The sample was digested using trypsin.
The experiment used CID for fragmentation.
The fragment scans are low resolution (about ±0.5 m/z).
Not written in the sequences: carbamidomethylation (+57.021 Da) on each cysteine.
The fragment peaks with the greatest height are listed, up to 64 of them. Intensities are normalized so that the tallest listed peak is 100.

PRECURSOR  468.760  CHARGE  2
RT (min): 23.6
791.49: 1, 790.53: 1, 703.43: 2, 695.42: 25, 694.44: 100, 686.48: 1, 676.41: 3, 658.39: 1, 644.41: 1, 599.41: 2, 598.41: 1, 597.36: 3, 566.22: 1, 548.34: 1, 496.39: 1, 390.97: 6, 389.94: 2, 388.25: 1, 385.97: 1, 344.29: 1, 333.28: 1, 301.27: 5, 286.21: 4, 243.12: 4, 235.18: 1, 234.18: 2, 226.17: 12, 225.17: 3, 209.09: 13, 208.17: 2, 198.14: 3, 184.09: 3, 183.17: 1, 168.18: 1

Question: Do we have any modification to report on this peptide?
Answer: Modifications to report: none.

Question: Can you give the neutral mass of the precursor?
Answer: Result 935.505 Da; calc: (m/z − 1.00728) × 2.

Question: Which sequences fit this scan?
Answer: NKPTYVSK
Match confidence: very high

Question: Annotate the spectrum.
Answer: y6 694.44, y6 M+1 695.42, b2-NH3 226.17, b2 243.12, b2-H2O 225.17, y6-H2O 676.41, y5 597.36, y2 234.18, b6 703.43, y3 333.28, y5 M+1 598.41

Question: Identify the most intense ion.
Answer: Assignment for m/z 694.44: y6, i.e. the last 6 residues (PTYVSK), charge 1+.